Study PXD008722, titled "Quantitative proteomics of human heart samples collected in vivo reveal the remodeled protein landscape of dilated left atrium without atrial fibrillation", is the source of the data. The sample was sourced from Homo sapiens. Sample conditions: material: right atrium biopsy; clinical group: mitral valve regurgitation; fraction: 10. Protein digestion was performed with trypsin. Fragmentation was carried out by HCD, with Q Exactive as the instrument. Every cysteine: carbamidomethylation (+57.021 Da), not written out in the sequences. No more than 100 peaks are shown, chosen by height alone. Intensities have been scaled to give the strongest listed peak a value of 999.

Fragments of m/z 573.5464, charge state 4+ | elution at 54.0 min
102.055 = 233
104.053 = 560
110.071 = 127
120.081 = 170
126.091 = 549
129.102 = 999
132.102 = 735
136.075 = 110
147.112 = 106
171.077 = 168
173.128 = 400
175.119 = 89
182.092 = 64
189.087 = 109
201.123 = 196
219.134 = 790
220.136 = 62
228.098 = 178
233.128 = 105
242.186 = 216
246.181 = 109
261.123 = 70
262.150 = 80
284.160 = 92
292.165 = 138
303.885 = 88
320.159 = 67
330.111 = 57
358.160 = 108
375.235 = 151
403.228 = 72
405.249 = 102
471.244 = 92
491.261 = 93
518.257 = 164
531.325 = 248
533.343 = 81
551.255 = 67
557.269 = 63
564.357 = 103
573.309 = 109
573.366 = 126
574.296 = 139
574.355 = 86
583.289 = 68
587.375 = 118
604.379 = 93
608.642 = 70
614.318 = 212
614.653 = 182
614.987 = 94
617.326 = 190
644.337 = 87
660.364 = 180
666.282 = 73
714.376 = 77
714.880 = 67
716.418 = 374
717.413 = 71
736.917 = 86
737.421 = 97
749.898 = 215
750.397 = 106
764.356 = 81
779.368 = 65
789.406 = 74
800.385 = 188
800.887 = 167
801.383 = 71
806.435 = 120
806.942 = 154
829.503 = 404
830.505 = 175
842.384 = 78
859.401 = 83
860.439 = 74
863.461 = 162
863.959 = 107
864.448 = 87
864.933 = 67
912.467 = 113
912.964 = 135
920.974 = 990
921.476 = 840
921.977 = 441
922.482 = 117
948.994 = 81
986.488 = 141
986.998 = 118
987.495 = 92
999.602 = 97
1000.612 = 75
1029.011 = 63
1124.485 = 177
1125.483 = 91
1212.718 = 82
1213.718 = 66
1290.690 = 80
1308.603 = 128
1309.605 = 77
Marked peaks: 132.102 [y(1) +I], 219.134 [y(2) +S], 242.186 [b(2) +LK], 405.249 [b(3) +Y], 533.343 [b(4) +K], 604.379 [b(5) +A], 1290.690 [b(11)], 714.376 [b(12)^2 +H], 749.898 [b(13)^2 +A], 806.435 [b(14)^2 +L], 863.461 [b(15)^2 +N], 920.974 [b(16)^2 +D], 614.318 [b(16)^3], 986.488 [b(17)^2 +M], 201.123 [y(2)-H2O], 912.467 [b(16)-NH3^2], 358.160 [internal-ELD], 102.055 [immonium E], 104.053 [immonium M], 110.071 [immonium H], 136.075 [immonium Y], 220.136 [y(2) isotope], 614.653 [b(16)^3 isotope], 614.987 [b(16)^3 2nd isotope], 714.880 [b(12)^2 isotope], 750.397 [b(13)^2 isotope], 806.942 [b(14)^2 isotope], 863.959 [b(15)^2 isotope], 912.964 [b(16)-NH3^2 isotope], 921.476 [b(16)^2 isotope], 921.977 [b(16)^2 2nd isotope], 922.482 [b(16)^2 3rd isotope], 986.998 [b(17)^2 isotope], 987.495 [b(17)^2 2nd isotope]
Match: LKYKAISEELDHALNDMTSI, confident, 98%
Mods: none | Elemental formula: C100H163N25O34S | Monoisotopic mass: 2290.1515 Da | Mass error: +2.2 ppm | Bond coverage: 13 of 19 | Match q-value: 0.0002